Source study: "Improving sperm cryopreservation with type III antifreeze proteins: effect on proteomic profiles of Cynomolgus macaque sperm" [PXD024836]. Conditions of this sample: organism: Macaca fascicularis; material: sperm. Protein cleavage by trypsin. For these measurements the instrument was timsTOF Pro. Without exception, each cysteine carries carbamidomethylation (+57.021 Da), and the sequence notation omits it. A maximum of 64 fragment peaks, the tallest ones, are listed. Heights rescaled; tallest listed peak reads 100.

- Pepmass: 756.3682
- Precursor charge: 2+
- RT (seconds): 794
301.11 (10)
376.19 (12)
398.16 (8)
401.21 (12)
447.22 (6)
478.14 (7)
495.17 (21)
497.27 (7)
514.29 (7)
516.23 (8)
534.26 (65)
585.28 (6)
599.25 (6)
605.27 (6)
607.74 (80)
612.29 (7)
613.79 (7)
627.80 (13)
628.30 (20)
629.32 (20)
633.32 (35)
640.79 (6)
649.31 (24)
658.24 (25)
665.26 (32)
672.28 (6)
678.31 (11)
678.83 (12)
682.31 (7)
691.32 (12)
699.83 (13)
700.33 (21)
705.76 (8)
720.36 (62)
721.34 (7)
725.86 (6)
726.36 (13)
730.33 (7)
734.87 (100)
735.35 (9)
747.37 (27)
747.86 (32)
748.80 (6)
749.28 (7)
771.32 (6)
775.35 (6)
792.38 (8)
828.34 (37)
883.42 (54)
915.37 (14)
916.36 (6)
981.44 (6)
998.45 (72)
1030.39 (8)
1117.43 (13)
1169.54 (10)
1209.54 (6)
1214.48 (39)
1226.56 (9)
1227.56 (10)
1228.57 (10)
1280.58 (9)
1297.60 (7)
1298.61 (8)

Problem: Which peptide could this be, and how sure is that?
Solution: ITAGK(carb)DYSVSANSR - strong, 90%

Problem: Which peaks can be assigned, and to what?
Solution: y3 = 376.19, y4 = 447.22, y5 = 534.26, y6 = 633.32, y7 = 720.36, y8 = 883.42, y9 = 998.45, y10 = 1169.54, y10^2+ = 585.28, y11 = 1226.56, y11^2+ = 613.79, y12 = 1297.60, y12^2+ = 649.31, y13^2+ = 699.83, b5 = 514.29, b6 = 629.32, b7 = 792.38, y11-NH3 = 1209.54, y11-NH3^2+ = 605.27, y12-NH3 = 1280.58, y12-NH3^2+ = 640.79, y13-NH3^2+ = 691.32, b5-NH3 = 497.27, b6-NH3 = 612.29, b7-NH3 = 775.35, precursor-H2O^2+ = 747.37, precursor-NH3^2+ = 747.86, internal TAGK(carb) = 401.21, y13^2+ isotope = 700.33, y11 isotope = 1227.56, y11 2nd isotope = 1228.57, y12 isotope = 1298.61